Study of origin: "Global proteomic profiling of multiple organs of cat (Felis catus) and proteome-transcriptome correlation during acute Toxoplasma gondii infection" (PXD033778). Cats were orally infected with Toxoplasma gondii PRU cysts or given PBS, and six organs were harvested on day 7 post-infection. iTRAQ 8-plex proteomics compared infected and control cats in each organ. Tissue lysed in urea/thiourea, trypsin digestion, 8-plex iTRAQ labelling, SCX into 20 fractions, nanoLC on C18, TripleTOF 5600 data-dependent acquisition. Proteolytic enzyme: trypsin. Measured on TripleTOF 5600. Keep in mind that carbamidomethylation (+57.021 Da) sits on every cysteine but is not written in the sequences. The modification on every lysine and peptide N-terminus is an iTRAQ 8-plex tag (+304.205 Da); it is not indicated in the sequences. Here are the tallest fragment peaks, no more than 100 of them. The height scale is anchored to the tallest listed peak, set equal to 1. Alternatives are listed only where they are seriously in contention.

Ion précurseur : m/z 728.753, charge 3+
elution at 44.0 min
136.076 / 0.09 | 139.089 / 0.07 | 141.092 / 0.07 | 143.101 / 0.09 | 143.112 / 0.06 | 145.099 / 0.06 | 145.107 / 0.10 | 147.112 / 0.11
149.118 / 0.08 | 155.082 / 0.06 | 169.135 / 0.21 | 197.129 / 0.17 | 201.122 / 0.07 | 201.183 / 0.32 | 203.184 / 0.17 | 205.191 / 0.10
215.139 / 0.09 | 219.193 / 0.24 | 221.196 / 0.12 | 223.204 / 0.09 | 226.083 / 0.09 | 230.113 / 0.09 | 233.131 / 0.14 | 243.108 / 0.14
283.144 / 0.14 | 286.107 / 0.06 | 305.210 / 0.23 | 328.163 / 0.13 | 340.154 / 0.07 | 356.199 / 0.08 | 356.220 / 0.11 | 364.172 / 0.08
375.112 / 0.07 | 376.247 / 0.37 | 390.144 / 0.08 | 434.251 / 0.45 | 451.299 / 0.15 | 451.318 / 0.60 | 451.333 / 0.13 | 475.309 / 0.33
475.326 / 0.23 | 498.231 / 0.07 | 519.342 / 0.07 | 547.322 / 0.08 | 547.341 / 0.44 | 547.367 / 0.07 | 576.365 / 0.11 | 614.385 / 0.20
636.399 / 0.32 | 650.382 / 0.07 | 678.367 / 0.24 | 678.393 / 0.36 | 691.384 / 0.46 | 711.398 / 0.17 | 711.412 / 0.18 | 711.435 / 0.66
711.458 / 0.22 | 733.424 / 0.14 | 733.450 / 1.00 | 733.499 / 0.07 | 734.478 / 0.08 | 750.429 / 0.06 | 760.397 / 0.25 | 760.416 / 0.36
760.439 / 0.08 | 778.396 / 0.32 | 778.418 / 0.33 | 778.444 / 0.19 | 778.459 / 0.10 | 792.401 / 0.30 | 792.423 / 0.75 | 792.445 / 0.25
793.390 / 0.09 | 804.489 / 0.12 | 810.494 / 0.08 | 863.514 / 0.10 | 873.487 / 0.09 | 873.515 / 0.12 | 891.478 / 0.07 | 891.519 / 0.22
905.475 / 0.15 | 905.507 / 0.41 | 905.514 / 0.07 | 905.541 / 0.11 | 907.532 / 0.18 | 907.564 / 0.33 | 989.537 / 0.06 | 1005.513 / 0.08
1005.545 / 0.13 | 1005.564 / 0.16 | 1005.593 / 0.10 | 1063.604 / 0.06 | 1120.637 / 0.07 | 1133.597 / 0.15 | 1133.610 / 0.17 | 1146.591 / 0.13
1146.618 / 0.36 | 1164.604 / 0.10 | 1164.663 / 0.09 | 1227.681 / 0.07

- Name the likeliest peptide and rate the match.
  ELMNLTGTIPVPYK
Probability correct: 0.99

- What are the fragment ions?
  y1 451.318 | y2 614.385 | y3 711.435 | y3^2 356.220 | y4 810.494 | y5 907.564 | b1 434.251 | b2 547.341 | b3 678.367 | b4 792.423 | b5 905.507 | b8 1164.604 | b6-17 989.537 | b8-18 1146.618 | a2 519.342 | a3 650.382 | immonium Y 136.076